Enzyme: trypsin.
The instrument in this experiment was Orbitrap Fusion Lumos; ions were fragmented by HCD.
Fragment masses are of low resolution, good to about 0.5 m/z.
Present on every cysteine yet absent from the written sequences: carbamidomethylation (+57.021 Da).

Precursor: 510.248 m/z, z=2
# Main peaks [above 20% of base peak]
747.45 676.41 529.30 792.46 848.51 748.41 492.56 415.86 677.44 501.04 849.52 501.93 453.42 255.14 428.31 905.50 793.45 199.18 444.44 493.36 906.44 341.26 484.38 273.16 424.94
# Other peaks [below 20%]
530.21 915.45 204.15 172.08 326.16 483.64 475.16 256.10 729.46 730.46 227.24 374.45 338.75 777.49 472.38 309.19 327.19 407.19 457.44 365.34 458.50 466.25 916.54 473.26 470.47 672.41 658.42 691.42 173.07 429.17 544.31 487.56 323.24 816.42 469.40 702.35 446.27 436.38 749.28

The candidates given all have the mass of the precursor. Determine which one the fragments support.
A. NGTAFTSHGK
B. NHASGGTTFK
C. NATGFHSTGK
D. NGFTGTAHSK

A fits best.

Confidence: 0.99
Fragment annotation: [(747.45, "y7"), (676.41, "y6"), (529.30, "y5"), (848.51, "y8"), (748.41, "y7 isotope"), (677.44, "y6 isotope"), (501.04, "precursor-H2O 2+"), (849.52, "y8 isotope"), (453.42, "y9 2+"), (255.14, "b3-H2O"), (428.31, "y4"), (905.50, "y9"), (341.26, "y3"), (273.16, "b3"), (424.94, "y8 2+"), (530.21, "y5 isotope"), (204.15, "y2"), (172.08, "b2"), (326.16, "b4-H2O"), (729.46, "y7-H2O"), (374.45, "y7 2+"), (338.75, "y6 2+"), (658.42, "y6-H2O"), (429.17, "y4 isotope"), (323.24, "y3-H2O"), (816.42, "b8")]